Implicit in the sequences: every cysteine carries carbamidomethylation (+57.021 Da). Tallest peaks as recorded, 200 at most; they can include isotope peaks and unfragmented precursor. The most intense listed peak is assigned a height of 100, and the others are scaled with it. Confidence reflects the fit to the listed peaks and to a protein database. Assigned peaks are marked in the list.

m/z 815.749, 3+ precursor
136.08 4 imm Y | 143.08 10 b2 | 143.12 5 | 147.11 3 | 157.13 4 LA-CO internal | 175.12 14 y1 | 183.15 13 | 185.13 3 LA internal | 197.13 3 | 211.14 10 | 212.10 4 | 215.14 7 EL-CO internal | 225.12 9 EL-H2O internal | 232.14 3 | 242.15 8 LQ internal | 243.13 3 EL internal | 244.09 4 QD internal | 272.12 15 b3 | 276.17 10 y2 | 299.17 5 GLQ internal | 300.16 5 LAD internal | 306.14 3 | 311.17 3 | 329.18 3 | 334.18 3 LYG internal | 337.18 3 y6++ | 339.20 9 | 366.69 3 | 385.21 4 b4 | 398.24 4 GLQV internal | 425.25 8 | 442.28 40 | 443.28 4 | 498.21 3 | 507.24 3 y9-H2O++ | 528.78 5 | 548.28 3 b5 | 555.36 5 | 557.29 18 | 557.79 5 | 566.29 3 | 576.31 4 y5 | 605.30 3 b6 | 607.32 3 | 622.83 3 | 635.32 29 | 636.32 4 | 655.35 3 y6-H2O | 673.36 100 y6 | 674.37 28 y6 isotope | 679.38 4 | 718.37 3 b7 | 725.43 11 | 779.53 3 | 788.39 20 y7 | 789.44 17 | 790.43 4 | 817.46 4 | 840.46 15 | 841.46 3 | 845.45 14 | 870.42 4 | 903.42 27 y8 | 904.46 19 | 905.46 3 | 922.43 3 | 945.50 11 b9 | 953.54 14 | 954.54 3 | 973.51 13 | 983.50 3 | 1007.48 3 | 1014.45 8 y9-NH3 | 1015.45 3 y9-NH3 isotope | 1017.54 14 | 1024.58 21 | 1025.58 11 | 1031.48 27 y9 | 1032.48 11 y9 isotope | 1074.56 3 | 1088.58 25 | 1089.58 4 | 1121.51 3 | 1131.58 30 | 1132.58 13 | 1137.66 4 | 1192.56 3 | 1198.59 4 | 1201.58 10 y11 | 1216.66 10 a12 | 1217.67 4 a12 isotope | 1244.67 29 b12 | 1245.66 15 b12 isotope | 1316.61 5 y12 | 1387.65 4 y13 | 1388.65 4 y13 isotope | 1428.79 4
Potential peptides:
1. AAELYGLQVLADGIQDDPSNVTR | 99%
Calculated monoisotopic mass: 2444.2183 Da | Precursor neutral mass: 2444.225 Da
Probable second peptide in the scan: RSVYEPLQTGLIAIDSM[Oxidation]IPIGR (3+), giving 232.14 -> y2, 442.28 -> y4, 555.36 -> y5, 635.32 -> b5, 789.44 -> y7, 845.45 -> b7, 904.46 -> y8, 973.51 -> b8, 1017.54 -> y9, 1074.56 -> b9, 1088.58 -> y10, 1131.58 -> b10, 1428.79 -> b13

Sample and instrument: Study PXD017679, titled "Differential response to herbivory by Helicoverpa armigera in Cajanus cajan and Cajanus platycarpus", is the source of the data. Taxonomy: Cajanus cajan. Experimental condition: material: leaf. Peptides were produced with trypsin as the protease. Mass spectrometer: Q Exactive HF.